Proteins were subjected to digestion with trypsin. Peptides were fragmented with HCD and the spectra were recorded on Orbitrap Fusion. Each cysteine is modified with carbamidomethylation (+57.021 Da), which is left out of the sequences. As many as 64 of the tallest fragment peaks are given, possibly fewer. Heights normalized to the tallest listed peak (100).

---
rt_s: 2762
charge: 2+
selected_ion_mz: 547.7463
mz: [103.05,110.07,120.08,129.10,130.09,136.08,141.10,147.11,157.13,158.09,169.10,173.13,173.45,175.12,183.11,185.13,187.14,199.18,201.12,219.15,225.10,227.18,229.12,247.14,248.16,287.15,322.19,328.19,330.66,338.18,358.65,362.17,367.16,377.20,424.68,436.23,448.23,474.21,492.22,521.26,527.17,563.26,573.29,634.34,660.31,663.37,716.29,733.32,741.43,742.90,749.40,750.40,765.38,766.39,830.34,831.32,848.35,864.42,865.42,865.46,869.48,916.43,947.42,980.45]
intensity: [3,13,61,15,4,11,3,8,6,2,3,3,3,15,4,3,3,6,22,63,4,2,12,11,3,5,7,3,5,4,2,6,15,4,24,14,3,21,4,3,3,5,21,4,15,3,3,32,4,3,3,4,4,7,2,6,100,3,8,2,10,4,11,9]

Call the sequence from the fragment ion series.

Precursor record: m/z 547.7463 | charge 2+ | neutral mass 1093.478 Da.

y series | from C-terminus | start H2O + H+ (19.018):
y1 175.12: +156.10 = R
y2 322.19: +147.07 = F
y3 436.23: +114.04 = N
y4 573.29: +137.06 = H
y5 733.32: +160.03 = C(+57.02)
y6 848.35: +115.03 = D
y7 947.42: +99.07 = V
From the last y ion up to MH+: 147.07 = F

b series, N-terminal end first, starting from the mass of a proton (1.007):
b2 247.14: +246.13 = a gap that could be F + V
b3 362.17: +115.03 = D

The sequence assigned to this spectrum is FVDCHNFR, and its computed mass is 1093.476 Da.

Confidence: very high
Ion assignments:
110.07: imm(H)
120.08: imm(F)
158.09: y(1)-NH3
175.12: y(1)
219.15: a(2)
247.14: b(2)
287.15: y(4)^2
322.19: y(2)
358.65: y(5)-NH3^2
362.17: b(3)
367.16: y(5)^2
424.68: y(6)^2
436.23: y(3)
474.21: y(7)^2
527.17: int(DCHN)
573.29: y(4)
716.29: y(5)-NH3
733.32: y(5)
830.34: y(6)-H2O
831.32: y(6)-NH3
848.35: y(6)
947.42: y(7)